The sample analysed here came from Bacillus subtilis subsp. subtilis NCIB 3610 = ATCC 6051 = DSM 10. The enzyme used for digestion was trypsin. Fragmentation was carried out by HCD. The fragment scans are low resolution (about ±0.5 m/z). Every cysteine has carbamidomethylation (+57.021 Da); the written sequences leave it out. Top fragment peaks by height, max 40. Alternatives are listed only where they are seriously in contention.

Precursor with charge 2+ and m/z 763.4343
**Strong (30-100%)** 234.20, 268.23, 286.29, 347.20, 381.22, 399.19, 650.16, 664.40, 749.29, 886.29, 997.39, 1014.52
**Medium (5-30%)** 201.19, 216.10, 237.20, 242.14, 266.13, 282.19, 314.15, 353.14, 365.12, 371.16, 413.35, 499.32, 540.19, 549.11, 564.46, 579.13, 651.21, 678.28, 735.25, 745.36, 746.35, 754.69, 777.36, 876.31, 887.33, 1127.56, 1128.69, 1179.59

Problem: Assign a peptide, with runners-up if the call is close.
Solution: VVSLLQHVTSDLSK
Conf.: 99%

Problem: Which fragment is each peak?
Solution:
mz,ion
216.10,y2-H2O
234.20,y2
268.23,b3-H2O
286.29,b3
347.20,y3
371.16,a4
381.22,b4-H2O
399.19,b4
549.11,y5
564.46,y10 2+
650.16,y6
651.21,y6 13C
664.40,y12 2+
749.29,y7
754.69,p-H2O 2+
777.36,b7
876.31,b8
886.29,y8
887.33,y8 13C
1014.52,y9
1127.56,y10
1128.69,y10 13C
1179.59,b11

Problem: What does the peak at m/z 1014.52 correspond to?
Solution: Ion y9 is the peak at m/z 1014.52: the last 9 residues (QHVTSDLSK), charge 1+.

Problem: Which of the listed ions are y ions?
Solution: y2, y3, y5, y6, y7, y8, y9, y10 and y12.

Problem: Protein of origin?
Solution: Heat-inducible transcription repressor HrcA (hrcA, P25499), residues 322 to 335.